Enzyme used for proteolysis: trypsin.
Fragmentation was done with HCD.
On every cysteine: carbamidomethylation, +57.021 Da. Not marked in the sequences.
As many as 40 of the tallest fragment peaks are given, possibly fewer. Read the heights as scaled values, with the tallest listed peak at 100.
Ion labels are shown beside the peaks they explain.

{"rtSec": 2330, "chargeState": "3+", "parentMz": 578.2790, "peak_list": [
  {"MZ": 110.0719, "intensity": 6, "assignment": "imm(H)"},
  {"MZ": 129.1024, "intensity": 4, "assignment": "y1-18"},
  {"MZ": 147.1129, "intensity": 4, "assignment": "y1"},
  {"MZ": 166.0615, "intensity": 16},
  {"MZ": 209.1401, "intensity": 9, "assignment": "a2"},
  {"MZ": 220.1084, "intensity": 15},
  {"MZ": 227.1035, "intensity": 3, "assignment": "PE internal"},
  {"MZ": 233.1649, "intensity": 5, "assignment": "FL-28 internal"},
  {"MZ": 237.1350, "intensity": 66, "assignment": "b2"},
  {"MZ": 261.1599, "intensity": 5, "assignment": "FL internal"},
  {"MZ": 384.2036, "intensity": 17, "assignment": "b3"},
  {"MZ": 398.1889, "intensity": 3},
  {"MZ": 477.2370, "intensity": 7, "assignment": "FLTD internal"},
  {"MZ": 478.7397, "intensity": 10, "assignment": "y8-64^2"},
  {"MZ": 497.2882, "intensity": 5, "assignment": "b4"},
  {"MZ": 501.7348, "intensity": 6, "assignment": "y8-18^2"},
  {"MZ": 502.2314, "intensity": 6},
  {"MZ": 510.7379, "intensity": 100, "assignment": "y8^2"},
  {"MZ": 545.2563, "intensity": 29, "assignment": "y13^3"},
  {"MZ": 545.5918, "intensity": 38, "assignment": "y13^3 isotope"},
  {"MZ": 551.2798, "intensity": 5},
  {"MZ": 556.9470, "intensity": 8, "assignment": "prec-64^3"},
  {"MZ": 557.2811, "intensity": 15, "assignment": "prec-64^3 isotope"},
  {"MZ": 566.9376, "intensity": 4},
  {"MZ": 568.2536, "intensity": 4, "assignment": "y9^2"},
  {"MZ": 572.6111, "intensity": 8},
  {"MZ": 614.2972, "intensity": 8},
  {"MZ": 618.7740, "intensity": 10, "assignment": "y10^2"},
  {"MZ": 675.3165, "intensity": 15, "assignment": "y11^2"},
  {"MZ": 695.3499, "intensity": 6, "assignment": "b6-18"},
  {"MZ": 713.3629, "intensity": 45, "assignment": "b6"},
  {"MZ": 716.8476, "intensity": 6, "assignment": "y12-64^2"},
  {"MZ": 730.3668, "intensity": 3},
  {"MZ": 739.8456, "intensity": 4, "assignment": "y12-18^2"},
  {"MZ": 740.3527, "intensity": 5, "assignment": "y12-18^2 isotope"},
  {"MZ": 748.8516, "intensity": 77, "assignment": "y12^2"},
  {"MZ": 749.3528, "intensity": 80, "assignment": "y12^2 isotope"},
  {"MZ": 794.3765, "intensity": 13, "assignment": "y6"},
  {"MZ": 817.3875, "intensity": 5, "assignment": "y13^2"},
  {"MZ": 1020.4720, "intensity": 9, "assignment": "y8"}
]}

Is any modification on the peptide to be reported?
Yes, this peptide has oxidation on M11.

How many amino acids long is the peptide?
14 residues.

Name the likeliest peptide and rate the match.
VHFLTDPENEM(ox)KEK (confidence 99%)